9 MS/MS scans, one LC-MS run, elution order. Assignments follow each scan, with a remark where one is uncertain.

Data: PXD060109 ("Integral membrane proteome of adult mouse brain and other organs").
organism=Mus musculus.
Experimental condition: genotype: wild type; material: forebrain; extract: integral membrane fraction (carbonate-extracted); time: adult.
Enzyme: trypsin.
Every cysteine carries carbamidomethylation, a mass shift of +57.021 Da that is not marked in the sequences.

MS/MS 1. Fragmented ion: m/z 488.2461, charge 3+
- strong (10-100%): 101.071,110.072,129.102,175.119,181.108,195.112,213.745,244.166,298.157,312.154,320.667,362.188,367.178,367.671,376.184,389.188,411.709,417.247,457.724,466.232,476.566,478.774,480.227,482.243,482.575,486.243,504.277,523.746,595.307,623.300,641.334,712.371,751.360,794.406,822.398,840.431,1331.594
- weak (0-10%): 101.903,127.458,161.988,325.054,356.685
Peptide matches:
- GSRGQHQAHSLER (0.99)
Peak identities: 101.07 Q immonium; 110.07 H immonium; 175.12 y1; 312.15 b6++; 356.69 y6++; 367.18 b7-H2O++; 367.67 b7-NH3++; 376.18 b7++; 417.25 y3; 480.23 b9++; 482.24 precursor-H2O+++; 482.58 precursor-NH3+++; 486.24 b5; 504.28 y4; 523.75 b10++; 595.31 a6; 623.30 b6; 641.33 y5; 712.37 y6; 751.36 b7; 794.41 a8; 822.40 b8; 840.43 y7

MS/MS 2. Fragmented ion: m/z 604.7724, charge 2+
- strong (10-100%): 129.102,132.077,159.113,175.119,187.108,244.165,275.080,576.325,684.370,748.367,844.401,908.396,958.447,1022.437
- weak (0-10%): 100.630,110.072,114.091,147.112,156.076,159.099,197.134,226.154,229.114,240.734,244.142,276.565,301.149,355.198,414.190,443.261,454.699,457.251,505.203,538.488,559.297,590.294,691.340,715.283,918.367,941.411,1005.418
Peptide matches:
- SVNCGTM(+15.99)AQPK (0.99)
Peak identities: 129.10 y1-H2O; 147.11 y1; 159.11 a2; 187.11 b2; 226.15 y2-H2O; 244.17 y2; 275.08 internal-NC; 301.15 b3; 355.20 y3-NH3; 443.26 y4; 454.70 y8++; 590.29 y5; 684.37 y7-CH4SO; 691.34 y6; 748.37 y7; 844.40 y8-CH4SO; 908.40 y8; 1005.42 y9-NH3; 1022.44 y9

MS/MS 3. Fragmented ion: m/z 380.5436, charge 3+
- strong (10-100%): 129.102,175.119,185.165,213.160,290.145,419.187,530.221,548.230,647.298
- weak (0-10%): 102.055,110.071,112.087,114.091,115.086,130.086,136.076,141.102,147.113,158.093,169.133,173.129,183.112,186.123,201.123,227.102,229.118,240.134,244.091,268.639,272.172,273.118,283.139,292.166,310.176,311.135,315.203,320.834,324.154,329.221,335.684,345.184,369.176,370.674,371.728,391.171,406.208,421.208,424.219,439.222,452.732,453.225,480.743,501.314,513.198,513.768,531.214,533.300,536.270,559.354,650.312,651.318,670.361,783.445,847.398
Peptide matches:
- LDQIHETKR (0.90)
Peak identities: 102.06 E immonium; 110.07 H immonium; 112.09 R-NH3 immonium; 158.09 y1-NH3; 175.12 y1; 201.12 a2; 229.12 b2; 335.68 y5++; 513.77 y8++; 533.30 y4; 670.36 y5; 783.45 y6

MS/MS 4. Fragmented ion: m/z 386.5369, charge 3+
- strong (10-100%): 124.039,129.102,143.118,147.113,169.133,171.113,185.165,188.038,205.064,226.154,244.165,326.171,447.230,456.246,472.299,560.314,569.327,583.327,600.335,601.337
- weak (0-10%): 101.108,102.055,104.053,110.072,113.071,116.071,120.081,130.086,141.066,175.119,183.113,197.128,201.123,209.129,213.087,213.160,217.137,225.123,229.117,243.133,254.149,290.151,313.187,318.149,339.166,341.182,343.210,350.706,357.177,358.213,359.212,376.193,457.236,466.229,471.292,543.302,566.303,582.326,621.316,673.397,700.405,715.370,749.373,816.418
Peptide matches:
- IMPTDKEPAR (0.90)
Peak identities: 101.11 K immonium; 102.06 E immonium; 104.05 M immonium; 175.12 y1; 217.14 a2; 343.21 y3; 457.24 y8++; 582.33 y5-H2O; 583.33 y5-NH3; 600.34 y5; 715.37 y6; 816.42 y7

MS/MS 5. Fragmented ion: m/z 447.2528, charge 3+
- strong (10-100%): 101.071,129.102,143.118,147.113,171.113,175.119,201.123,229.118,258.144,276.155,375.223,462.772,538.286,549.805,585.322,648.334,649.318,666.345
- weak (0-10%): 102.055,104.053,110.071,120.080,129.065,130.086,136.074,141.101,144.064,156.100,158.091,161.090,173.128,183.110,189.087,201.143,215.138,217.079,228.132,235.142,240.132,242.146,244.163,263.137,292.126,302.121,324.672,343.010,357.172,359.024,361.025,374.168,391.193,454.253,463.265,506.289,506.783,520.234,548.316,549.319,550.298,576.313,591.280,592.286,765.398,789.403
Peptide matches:
- GLASSPTGGALRPR (0.90)
Peak identities: 143.12 a2; 158.09 y1-NH3; 171.11 b2; 175.12 y1; 462.77 y9++; 506.29 y10++; 549.81 y11++; 576.31 y12-H2O++; 585.32 y12++

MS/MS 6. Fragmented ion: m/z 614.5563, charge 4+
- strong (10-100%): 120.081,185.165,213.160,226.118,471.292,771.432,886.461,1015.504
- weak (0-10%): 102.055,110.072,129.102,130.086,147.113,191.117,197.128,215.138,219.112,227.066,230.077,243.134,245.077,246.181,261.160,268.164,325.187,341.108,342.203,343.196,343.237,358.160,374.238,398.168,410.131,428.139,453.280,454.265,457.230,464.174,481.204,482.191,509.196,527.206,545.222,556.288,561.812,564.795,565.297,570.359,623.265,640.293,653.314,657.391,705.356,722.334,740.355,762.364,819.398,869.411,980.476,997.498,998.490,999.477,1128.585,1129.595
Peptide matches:
- AFEGQAHSGKGPAGVELNSM(+15.99)QPVK (0.90)
Peak identities: 102.06 E immonium; 110.07 H immonium; 120.08 F immonium; 129.10 y1-H2O; 130.09 y1-NH3; 147.11 y1; 191.12 a2; 219.11 b2; 226.12 internal-GPA; 246.18 y2; 325.19 internal-QPV; 343.24 y3; 453.28 y4-H2O; 454.27 y4-NH3; 471.29 y4; 705.36 y6; 762.36 b16++; 819.40 y7
Probably co-isolated: VLEDNSVPQVK, 2+, precursor 614.33. Ions: 213.16 b2; 342.20 b3; 374.24 y3; 457.23 b4; 570.36 y5; 657.39 y6; 771.43 y7; 886.46 y8; 1015.50 y9; 1128.59 y10

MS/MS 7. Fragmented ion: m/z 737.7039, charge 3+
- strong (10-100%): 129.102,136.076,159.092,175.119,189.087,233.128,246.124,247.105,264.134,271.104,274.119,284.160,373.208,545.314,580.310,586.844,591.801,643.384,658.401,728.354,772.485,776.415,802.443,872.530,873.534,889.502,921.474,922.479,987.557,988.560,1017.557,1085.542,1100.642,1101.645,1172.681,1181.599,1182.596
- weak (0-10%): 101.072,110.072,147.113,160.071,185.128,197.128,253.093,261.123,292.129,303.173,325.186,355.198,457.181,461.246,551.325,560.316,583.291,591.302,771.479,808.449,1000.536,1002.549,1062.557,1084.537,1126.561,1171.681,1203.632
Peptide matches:
- LTQIETGENVTGM(+15.99)ELEFKR (0.60)
Peak identities: 101.07 Q immonium; 175.12 y1; 197.13 b2-H2O; 325.19 b3-H2O; 1062.56 y9-CH4SO; 1085.54 b10; 1126.56 y9
Probably co-isolated: TSIAIDTIINQKR, 2+, precursor 736.92. Ions: 189.09 b2; 373.21 b4; 545.31 y4; 658.40 y5; 771.48 y6; 872.53 y7; 987.56 y8; 1100.64 y9; 1171.68 y10

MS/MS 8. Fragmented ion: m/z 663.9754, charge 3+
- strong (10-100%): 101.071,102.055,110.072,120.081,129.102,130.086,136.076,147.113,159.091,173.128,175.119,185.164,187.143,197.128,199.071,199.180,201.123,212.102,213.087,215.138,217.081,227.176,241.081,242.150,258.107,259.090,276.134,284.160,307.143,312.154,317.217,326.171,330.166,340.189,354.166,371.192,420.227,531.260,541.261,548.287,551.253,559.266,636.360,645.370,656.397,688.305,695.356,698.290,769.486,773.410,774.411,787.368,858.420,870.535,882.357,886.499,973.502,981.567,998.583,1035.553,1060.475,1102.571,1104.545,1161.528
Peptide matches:
- EEIQESLTSDYFQICK (0.99)
Peak identities: 101.07 Q immonium; 102.06 a1; 120.08 F immonium; 129.10 y1-H2O; 130.09 y1-NH3; 136.08 Y immonium; 147.11 y1; 241.08 b2-H2O; 259.09 b2; 307.14 y2; 312.15 internal-ESL-H2O; 330.17 internal-ESL; 354.17 b3-H2O; 371.19 internal-EIQ; 420.23 y3; 531.26 y4-NH3; 548.29 y4; 695.36 y5; 698.29 b6-H2O; 858.42 y6; 1060.48 y8; 1161.53 y9

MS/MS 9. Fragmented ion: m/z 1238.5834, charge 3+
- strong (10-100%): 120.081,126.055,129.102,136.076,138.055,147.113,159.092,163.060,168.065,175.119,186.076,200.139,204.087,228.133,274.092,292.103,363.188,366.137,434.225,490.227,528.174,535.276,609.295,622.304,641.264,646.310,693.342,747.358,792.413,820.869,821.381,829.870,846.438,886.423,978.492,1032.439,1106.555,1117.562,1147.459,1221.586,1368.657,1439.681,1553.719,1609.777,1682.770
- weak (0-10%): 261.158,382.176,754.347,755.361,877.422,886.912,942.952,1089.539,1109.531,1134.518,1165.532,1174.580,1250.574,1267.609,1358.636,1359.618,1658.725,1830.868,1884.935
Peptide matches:
- QVNGIDPNRDSAEFDLLFENAFDQWVASTASEK (0.99)
Peak identities: 120.08 F immonium; 129.10 y1-H2O; 147.11 y1; 159.09 W immonium; 200.14 a2; 228.13 b2; 261.16 internal-LF; 363.19 y3; 382.18 b4-NH3; 434.23 y4; 535.28 y5; 609.30 b6-H2O; 622.30 y6; 693.34 y7; 792.41 y8; 820.87 b15-H2O++; 821.38 b8-NH3; 829.87 b15++; 877.42 b16-H2O++; 886.42 b16++; 942.95 b17++; 978.49 y9; 1089.54 y10-NH3; 1106.56 y10; 1109.53 b10; 1221.59 y11; 1250.57 b12-NH3; 1267.61 b12; 1359.62 b24-H2O++; 1368.66 y12; 1439.68 y13; 1553.72 y14; 1658.73 b15; 1682.77 y15; 1884.94 b17